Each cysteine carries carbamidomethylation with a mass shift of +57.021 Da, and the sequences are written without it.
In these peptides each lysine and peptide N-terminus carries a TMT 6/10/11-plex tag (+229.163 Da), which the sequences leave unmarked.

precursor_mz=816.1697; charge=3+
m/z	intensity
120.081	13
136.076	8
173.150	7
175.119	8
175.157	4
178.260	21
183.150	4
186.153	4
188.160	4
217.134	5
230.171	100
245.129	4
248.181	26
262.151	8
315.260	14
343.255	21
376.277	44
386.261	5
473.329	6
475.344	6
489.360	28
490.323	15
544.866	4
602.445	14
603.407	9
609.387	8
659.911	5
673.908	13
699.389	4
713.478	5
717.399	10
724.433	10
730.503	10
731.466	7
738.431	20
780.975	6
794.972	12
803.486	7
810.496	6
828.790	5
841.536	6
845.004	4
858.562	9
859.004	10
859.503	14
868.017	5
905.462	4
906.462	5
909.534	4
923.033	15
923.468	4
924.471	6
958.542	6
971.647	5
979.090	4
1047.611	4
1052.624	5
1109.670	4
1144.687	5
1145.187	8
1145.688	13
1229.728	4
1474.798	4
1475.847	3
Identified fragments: 376.28 -> y1 +K; 489.36 -> y2 +L; 602.45 -> y3 +I; 730.50 -> y4 +Q; 858.56 -> y5 +Q; 971.65 -> y6 +L; 1229.73 -> y8 +EE; 979.09 -> y12^2+; 1052.62 -> y13^2+ +F; 343.26 -> b1 +L; 490.32 -> b2 +F; 603.41 -> b3 +L; 731.47 -> b4 +Q; 544.87 -> b5^2+ +K; 609.39 -> b6^2+ +E; 673.91 -> b7^2+ +E; 1475.85 -> b8 +E; 738.43 -> b8^2+; 794.97 -> b9^2+ +L; 859.00 -> b10^2+ +Q; 923.03 -> b11^2+ +Q; 713.48 -> y4-NH3; 841.54 -> y5-NH3; 315.26 -> a1; 810.50 -> precursor-NH3^3+; 120.08 -> immonium F; 230.17 -> tag ion; 859.50 -> b10^2+ isotope
First choice: LFLQKEEELQQILK (0.99)
Mods: only the fixed ones
Formula: C105[13C]12H195N22[15N]3O30
Monoisotopic mass: 2445.4815 Da
Intensity explained: 64%
From protein: CDK-activating kinase assembly factor MAT1 (Mnat1, A0A8C2M2X6)
Organism: Cricetulus griseus
Measured neutral mass: 2445.487 Da
Order not shown by the fragments: none

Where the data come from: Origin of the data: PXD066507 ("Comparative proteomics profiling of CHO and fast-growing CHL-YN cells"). Organism: Cricetulus griseus. Experimental condition: tmt channels: CHO-K1-IgG cells, CHL-YN-IgG cells, lung tissue (triplicates); fraction: 24. The proteins had been digested by trypsin. Acquired on Orbitrap Fusion Lumos with HCD.